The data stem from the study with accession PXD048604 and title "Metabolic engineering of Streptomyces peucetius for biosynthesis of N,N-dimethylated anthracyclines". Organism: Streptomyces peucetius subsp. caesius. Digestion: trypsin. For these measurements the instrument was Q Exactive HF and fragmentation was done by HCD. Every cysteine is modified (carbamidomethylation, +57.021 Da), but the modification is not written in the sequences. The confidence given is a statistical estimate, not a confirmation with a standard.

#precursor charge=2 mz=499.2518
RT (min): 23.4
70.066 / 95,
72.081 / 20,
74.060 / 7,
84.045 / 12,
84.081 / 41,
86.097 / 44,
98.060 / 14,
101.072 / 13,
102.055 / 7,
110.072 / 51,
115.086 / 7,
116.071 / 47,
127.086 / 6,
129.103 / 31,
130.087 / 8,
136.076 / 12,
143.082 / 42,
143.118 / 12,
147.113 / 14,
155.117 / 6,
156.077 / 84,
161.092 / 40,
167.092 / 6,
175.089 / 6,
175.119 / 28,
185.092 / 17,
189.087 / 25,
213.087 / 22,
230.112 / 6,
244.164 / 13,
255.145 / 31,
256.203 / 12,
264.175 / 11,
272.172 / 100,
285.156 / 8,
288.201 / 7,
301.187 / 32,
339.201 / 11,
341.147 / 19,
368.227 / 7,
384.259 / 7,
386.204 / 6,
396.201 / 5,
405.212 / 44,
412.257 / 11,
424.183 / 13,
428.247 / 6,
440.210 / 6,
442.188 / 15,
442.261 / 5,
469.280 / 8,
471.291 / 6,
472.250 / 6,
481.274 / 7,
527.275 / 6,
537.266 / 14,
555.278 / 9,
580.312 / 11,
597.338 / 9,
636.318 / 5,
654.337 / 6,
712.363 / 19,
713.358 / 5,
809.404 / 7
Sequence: STPDQTIVH
Confidence: 99%
Mods: none
Precursor mass error: +1.4 ppm
Share of listed intensity explained: 49%
Taxon: Streptomyces peucetius
Measured neutral mass: 996.489 Da
Peptide ends: one end was not made by the enzyme
Order taken from the database: S1-T2
Fragment assignments:
70.07,Imm-P
72.08,Imm-V
74.06,Imm-T
84.05,Imm-Q-NH3
86.10,Imm-L/I
101.07,Imm-Q
110.07,Imm-H
156.08,y1
161.09,a2
185.09,PD-CO internal
189.09,b2
213.09,PD internal
230.11,QT internal
255.15,y2
341.15,PDQ internal
368.23,y3
405.21,y7++
469.28,y4
555.28,PDQTI internal
580.31,y5-NH3
597.34,y5
712.36,y6